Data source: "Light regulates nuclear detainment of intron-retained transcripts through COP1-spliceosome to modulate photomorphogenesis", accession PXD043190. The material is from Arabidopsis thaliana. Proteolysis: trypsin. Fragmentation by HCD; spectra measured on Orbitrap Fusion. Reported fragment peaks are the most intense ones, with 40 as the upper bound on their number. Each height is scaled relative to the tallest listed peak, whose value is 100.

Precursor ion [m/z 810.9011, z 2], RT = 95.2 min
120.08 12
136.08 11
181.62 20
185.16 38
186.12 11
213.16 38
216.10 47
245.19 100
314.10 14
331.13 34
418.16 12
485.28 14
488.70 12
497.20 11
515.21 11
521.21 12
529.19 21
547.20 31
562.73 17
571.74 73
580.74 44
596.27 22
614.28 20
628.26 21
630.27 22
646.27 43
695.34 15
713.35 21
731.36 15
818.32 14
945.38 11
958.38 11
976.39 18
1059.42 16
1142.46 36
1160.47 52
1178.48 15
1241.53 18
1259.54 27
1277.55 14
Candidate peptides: {"SQDSEVGDGTTTVVLL": 0.99}
PTMs: none | Formula: C67H113N17O29 | Calculated mass: 1619.7890 Da | Precursor error: -0.8 ppm | Protein: T-complex protein 1 subunit eta (CCT7, Q9SF16) | Protein's organism: Arabidopsis thaliana | Neutral mass: 1619.788 Da | Peptide ends: one end was not made by the enzyme | Stretches of unproven order: S1-Q2, G7-D8, G9-T10
Fragment ions: 245.19: y2 | 216.10: b2 | 331.13: b3 | 418.16: b4 | 547.20: b5 | 646.27: b6 | 818.32: b8 | 976.39: b10 | 1178.48: b12 | 1277.55: b13 | 314.10: b3-17 | 529.19: b5-18 | 628.26: b6-18 | 958.38: b10-18 | 1059.42: b11-18 | 1160.47: b12-18 | 1259.54: b13-18 | 185.16: int VL-28 | 213.16: int VL